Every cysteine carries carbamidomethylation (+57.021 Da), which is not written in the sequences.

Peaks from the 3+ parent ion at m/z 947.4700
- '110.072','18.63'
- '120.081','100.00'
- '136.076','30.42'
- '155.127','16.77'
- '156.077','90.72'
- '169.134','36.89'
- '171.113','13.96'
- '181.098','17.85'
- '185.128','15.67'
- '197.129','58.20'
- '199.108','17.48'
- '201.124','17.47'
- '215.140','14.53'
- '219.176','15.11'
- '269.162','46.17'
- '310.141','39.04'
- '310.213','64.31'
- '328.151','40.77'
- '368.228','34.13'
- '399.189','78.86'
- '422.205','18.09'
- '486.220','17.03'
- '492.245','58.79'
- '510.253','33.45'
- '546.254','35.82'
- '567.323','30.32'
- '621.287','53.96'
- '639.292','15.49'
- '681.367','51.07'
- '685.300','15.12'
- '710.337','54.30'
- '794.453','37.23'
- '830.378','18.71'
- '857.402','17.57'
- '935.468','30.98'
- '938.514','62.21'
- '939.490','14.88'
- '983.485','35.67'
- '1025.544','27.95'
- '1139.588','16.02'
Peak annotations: 156.08 = y1 | 269.16 = y2 | 368.23 = y3 | 567.32 = y5 | 681.37 = y6 | 794.45 = y7 | 938.51 = y9 | 1025.54 = y10 | 1139.59 = y11 | 983.49 = y19^2+ | 510.25 = b5-NH3 | 639.29 = b6-NH3 | 710.34 = b7-NH3 | 857.40 = b8-NH3 | 169.13 = internal PV-CO | 171.11 = internal PT-CO | 181.10 = internal PT-H2O | 197.13 = internal PV | 199.11 = internal PT | 201.12 = internal LS | 310.14 = internal PTE-H2O | 310.21 = internal PVL | 328.15 = internal PTE | 399.19 = internal PTEA | 546.25 = internal PTEAF | 110.07 = imm H | 120.08 = imm F
Proposed peptide: QLSPTEAFPVLVGDMDNSGSLNAQVIH selected as M+1 - fair or Q[Deamidated]LSPTEAFPVLVGDMDNSGSLNAQVIH - speculative
The 1 Da shift has two readings: isotope or deamidation.
Taxon: Homo sapiens
Measured neutral mass: 2839.388 Da (M+1 peak)

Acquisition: Species: Homo sapiens. Sample details: material: formalin-fixed paraffin-embedded tumor tissue; clinical group: diffuse large B-cell lymphoma; mixed: patient tumor and super-SILAC cell line standard; extract: tryptic peptides, strong anion exchange fractionation. MS/MS fragmentation: HCD.